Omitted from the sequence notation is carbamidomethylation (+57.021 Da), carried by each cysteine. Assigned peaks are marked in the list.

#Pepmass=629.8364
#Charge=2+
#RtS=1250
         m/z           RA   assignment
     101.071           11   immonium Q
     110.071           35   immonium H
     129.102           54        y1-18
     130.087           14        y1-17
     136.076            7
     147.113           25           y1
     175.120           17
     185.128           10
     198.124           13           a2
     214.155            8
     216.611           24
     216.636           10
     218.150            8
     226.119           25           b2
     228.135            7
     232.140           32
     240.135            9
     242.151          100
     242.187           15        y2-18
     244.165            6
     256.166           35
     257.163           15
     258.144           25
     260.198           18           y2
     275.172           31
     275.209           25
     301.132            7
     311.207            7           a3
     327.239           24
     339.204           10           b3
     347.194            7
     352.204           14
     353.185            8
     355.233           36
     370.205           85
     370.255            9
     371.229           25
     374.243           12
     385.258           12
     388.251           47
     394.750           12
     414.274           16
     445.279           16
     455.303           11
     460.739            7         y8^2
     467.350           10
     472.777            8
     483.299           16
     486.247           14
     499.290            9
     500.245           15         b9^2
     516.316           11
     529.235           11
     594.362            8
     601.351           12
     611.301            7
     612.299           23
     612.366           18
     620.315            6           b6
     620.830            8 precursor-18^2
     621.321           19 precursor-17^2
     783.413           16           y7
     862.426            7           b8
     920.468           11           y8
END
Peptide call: [+26.0157]-QALHSGQNHLK
Reliability: 0.90
Calculated mass: 1257.6578 Da | Error: +0.3 ppm | Protein: Delta-1-pyrroline-5-carboxylate synthase (Aldh18a1, Q9Z110) | Organism: Mus musculus | Observed mass: 1257.658 Da

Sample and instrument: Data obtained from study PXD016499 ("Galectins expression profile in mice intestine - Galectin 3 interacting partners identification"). The sample is from Mus musculus. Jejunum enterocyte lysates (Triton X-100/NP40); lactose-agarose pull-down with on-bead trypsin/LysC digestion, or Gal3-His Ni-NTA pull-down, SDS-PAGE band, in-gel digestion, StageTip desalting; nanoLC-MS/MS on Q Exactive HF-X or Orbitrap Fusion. The proteins had been digested by trypsin. MS2 fragmentation method: HCD.